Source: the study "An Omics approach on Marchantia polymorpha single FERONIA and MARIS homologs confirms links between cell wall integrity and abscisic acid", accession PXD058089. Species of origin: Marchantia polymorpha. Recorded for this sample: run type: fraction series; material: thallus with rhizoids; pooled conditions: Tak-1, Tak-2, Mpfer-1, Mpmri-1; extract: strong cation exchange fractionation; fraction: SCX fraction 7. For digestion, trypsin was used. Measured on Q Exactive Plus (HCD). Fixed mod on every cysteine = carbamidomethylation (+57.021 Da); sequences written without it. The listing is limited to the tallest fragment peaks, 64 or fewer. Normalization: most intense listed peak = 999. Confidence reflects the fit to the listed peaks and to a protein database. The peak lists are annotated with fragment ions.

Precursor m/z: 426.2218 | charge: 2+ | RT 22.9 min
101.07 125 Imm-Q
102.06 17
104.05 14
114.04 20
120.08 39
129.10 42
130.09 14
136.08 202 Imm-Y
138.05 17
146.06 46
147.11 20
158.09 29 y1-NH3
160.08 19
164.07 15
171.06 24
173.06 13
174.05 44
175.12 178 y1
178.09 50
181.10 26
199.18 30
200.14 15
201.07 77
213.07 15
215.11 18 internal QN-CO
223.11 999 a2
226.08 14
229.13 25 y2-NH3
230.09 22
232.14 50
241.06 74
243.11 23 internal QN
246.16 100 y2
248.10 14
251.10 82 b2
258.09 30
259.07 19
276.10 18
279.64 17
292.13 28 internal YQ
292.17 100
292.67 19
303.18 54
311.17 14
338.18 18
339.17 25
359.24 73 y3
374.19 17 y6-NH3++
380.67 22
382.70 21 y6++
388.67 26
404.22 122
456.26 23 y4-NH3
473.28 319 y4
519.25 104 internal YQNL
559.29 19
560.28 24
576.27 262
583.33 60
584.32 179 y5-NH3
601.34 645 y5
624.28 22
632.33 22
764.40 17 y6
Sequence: SYQNLAR
Chance of being right: 99%
PTMs: none; Formula: C36H58N12O12; Theoretical neutral mass: 850.4297 Da; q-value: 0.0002; Residues whose order the peaks leave open: none